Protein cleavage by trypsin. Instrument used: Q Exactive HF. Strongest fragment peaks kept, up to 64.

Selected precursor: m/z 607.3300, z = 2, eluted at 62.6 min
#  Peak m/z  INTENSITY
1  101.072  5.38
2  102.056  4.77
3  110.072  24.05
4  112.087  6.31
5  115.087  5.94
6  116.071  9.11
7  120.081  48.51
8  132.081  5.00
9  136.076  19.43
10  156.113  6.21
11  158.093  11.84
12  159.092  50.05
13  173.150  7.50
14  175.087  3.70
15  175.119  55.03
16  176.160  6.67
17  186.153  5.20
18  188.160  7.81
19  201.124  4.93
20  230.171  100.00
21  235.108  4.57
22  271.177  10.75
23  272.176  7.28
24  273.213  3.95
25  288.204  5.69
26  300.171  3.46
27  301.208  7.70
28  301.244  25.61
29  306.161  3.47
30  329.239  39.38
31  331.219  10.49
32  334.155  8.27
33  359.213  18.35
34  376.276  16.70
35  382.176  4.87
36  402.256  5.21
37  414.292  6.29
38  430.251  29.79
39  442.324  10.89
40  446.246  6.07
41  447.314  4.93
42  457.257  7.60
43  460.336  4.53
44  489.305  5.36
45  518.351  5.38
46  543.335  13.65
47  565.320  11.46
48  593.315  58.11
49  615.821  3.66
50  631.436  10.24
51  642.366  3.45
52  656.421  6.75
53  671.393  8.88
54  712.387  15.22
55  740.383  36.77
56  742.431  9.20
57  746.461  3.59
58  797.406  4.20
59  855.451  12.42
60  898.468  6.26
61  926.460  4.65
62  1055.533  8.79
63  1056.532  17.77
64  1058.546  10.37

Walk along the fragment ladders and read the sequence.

In neutral form, the 2+ precursor at m/z 607.3300 has a mass of 1212.645 Da.

y series from the C-terminal end, starting value H2O + H+ (19.018):
y1 175.119: +156.101 = R
y2 288.204: +113.085 = L/I
y ion 855.451: +567.247 = a stretch of undetermined residues
MH+ exceeds the last y ion by 358.20, corresponding to E with the terminal +229.16

b ladder, read from the N-terminal end, beginning with a proton (1.007):
b1 359.213: +358.206 = E with the terminal +229.16
b2 430.251: +71.038 = A
b3 593.315: +163.064 = Y
b4 740.383: +147.068 = F
b5 926.460: +186.077 = W
Beyond the last b ion, up to the whole peptide (MH+, less water): 269.18 = a gap that may be L/I + R (this step gives no order)

So the match is [TMT6plex]-EAYFWLR, and its mass works out to 1212.649 Da. Caveat: nothing in these steps tells L from I.

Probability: 90%
Interpreted peaks: 102.056 immonium E; 112.087 immonium R-NH3; 120.081 immonium F; 136.076 immonium Y; 158.093 y1-NH3; 159.092 immonium W; 175.119 y1; 230.171 intact tag; 235.108 int AY; 271.177 y2-NH3; 272.176 int WL-CO; 288.204 y2; 300.171 int WL; 306.161 int FW-CO; 331.219 a1; 334.155 int FW; 359.213 b1; 382.176 int AYF; 402.256 a2; 430.251 b2; 457.257 y3-NH3; 565.320 a3; 593.315 b3; 712.387 a4; 740.383 b4; 855.451 y6; 898.468 a5; 926.460 b5